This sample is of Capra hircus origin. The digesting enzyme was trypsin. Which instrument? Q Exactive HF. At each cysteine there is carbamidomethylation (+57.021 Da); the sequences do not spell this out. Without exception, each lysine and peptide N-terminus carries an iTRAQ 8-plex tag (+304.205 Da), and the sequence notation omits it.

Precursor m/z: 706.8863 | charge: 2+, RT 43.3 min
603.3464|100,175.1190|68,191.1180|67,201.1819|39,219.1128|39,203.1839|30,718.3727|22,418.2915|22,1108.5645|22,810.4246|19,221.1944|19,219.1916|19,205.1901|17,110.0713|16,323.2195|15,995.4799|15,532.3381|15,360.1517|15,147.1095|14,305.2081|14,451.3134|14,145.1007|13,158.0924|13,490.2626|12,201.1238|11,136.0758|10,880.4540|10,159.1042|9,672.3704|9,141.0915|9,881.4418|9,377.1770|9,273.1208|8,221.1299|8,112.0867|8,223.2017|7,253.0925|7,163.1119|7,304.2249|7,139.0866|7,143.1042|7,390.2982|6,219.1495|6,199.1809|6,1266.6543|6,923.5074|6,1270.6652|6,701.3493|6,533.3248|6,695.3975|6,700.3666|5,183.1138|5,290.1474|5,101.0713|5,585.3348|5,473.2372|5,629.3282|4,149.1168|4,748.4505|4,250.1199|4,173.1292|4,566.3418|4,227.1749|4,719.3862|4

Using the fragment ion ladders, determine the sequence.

A neutral mass of 1411.758 Da follows from the precursor at m/z 706.8863 with charge 2+.

From a start of water plus a proton (19.018), the y ions read from the C-terminal end:
y1 175.1190: +156.1012 = R
y2 290.1474: +115.0284 = D
y3 377.1770: +87.0296 = S
y4 490.2626: +113.0856 = L/I
y5 603.3464: +113.0838 = L/I
y6 718.3727: +115.0263 = perhaps D
y7 881.4418: +163.0691 = Y
y8 995.4799: +114.0381 = N
What is left from the last y ion to MH+: 417.29 = L/I with the terminal +304.21

b-ion series, N-terminus onward, starting at 1.007 (a proton):
b1 418.2915: +417.2842 = L/I with the terminal +304.21
b2 532.3381: +114.0466 = N
b3 695.3975: +163.0594 = Y
b4 810.4246: +115.0271 = perhaps D
b5 923.5074: +113.0828 = L/I

That gives LNY[115.0271 Da]LLSDR; these steps do not settle the rest. L stands for leucine or isoleucine, which have the same mass.

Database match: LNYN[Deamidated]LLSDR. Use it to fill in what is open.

N[Deamidated] weighs 115.027, for the gap of 115.0271.
Calculated mass 1411.761 Da; observed 1411.758 Da.

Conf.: high
Peaks accounted for: {"Imm-R-17": 112.0867, "Imm-Y": 136.0758, "y(1)-17": 158.0924, "int. LS-28": 173.1292, "y(1)": 175.1190, "int. LS-18": 183.1138, "int. LL-28": 199.1809, "int. LS": 201.1238, "int. LL": 227.1749, "y(2)-17": 273.1208, "y(2)": 290.1474, "y(3)-17": 360.1517, "y(3)": 377.1770, "a(1)": 390.2982, "b(1)": 418.2915, "y(4)-17": 473.2372, "y(4)": 490.2626, "b(2)": 532.3381, "y(5)-18": 585.3348, "y(5)": 603.3464, "b(3)": 695.3975, "y(6)-18": 700.3666, "y(6)-17": 701.3493, "y(6)": 718.3727, "b(4)": 810.4246, "y(7)": 881.4418, "b(5)": 923.5074, "y(8)": 995.4799}